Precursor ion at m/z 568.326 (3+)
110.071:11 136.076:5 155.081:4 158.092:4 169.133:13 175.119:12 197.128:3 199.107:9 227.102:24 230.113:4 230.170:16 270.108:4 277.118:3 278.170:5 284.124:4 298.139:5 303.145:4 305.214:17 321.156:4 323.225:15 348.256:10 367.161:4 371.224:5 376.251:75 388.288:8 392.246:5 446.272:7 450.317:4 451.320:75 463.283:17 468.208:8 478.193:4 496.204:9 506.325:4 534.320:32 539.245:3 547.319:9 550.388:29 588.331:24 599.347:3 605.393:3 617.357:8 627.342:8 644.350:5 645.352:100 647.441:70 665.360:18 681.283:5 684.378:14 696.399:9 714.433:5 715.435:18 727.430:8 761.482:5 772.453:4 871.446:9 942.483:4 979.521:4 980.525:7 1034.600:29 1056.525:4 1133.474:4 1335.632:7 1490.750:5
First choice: [TMTpro]-APN[Deamidated]GPEANPVK[TMTpro] (prob. 0.98)
Calculated monoisotopic mass: 1701.9547 Da
Precursor neutral mass: 1701.956 Da
Assignments:
  645.352 b4
  451.320 y1
  376.251 b1
  647.441 y3
  550.388 y2
  588.331 b3
  227.102 int PE
  305.214 whole tag
  169.133 int PV-CO
  348.256 a1
  871.446 b6
  496.204 int PN[Deamidated]GPE
  199.107 int PE-CO
  617.357 a4
  627.342 b4-H2O
  298.139 int PEA
  761.482 y4
  155.081 int GP
  270.108 int PN[Deamidated]G
  367.161 int PN[Deamidated]GP
  942.483 b7
  284.124 int GPE
  1056.525 b8
  197.128 int PV

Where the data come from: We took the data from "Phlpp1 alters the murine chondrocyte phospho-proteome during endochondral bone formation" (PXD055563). Source species: Mus musculus. The protease here was trypsin. Analysis was carried out on Orbitrap Fusion Lumos.